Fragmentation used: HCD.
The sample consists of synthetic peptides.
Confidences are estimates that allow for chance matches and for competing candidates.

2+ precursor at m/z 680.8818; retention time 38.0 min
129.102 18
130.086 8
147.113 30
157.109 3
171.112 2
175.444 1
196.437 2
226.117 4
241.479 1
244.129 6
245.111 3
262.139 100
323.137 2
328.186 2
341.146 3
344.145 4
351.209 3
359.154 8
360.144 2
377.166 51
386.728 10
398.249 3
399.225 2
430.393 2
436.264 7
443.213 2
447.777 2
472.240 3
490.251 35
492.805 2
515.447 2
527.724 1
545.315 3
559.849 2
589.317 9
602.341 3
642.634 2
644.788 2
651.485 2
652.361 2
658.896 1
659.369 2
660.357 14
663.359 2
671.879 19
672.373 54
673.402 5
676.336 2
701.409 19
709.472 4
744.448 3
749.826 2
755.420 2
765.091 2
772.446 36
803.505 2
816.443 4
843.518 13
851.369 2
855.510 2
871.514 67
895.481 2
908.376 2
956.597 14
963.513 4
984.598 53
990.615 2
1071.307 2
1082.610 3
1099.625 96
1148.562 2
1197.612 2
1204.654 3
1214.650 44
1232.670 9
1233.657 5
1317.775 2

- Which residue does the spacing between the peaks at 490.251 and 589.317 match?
  The gap is 99.066, which matches valine (V), residue mass 99.068.

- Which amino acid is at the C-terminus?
  K, that is, lysine.

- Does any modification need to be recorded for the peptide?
  None to report.

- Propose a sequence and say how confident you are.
  RLQFGVAVIDDK
Conf.: 99%

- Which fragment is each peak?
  {"y1-H2O": 129.102, "y1-NH3": 130.086, "y1": 147.113, "internal-VA": 171.112, "y2-H2O": 244.129, "y2-NH3": 245.111, "y2": 262.139, "internal-VID": 328.186, "internal-IDD": 344.145, "b6^2": 351.209, "y3-H2O": 359.154, "y3-NH3": 360.144, "y3": 377.166, "b7^2": 386.728, "b3": 398.249, "internal-AVID": 399.225, "b8^2": 436.264, "internal-VIDD": 443.213, "y4-H2O": 472.240, "y4": 490.251, "b9^2": 492.805, "b4": 545.315, "y5": 589.317, "b5": 602.341, "y6": 660.357, "prec-H2O^2": 671.879, "prec-NH3^2": 672.373, "b6": 701.409, "a7": 744.448, "b7-NH3": 755.420, "b7": 772.446, "y8": 816.443, "a8": 843.518, "b8": 871.514, "a9": 956.597, "y9": 963.513, "b9": 984.598, "b10": 1099.625, "y11": 1204.654, "b11": 1214.650}

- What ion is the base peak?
  The peak at m/z 262.139 belongs to y2, i.e. the last 2 residues (DK), charge 1+.

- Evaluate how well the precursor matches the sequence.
  m/z calculated: 680.8828. Resulting error: -1.5 ppm.

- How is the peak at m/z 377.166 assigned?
  What appears at m/z 377.166 is y3, namely the last 3 residues (DDK), charge 1+.

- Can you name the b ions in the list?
  b3, b4, b5, b6, b7, b8, b9, b10 and b11.